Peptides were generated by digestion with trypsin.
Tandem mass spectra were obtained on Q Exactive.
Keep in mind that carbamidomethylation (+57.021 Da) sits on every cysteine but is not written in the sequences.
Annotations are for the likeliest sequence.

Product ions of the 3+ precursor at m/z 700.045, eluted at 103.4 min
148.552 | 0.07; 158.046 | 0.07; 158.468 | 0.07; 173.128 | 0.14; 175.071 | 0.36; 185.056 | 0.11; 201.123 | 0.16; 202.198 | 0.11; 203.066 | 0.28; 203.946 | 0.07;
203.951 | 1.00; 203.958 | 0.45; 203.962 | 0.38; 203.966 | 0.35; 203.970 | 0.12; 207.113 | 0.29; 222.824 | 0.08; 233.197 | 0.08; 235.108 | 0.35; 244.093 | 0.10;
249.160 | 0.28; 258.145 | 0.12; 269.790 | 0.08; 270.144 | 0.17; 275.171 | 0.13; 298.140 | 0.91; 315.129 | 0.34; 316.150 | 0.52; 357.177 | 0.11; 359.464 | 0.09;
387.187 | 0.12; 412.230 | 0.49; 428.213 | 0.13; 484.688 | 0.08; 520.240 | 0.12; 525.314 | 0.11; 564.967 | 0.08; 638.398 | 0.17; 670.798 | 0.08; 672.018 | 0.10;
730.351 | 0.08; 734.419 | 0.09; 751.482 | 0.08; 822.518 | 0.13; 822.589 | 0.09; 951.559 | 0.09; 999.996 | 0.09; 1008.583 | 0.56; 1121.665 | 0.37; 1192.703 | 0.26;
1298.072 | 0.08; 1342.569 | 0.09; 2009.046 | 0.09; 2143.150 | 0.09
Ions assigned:
275.171 y2 +QK
412.230 y3 +H
525.314 y4 +L
638.398 y5 +L
751.482 y6 +L
822.518 y7 +A
951.559 y8 +E
1008.583 y9 +G
1121.665 y10 +L
1192.703 y11 +A
203.066 b2 +DS
316.150 b3 +L
387.187 b4 +A
258.145 y2-NH3
185.056 b2-H2O
298.140 b3-H2O
175.071 a2
173.128 int SL-CO
201.123 int SL
207.113 int AY-CO
235.108 int AY
244.093 int DQ
315.129 int DQA
357.177 int LDQ
428.213 int LDQA
520.240 int YLDQ
Peptide: DSLAYLDQALGEALLLHQK
Match confidence: high
Not ruled out: none found
Calculated mass: 2097.1106 Da
Intensity explained: 59%
Bond coverage: 13 of 18
Precursor neutral mass: 2097.113 Da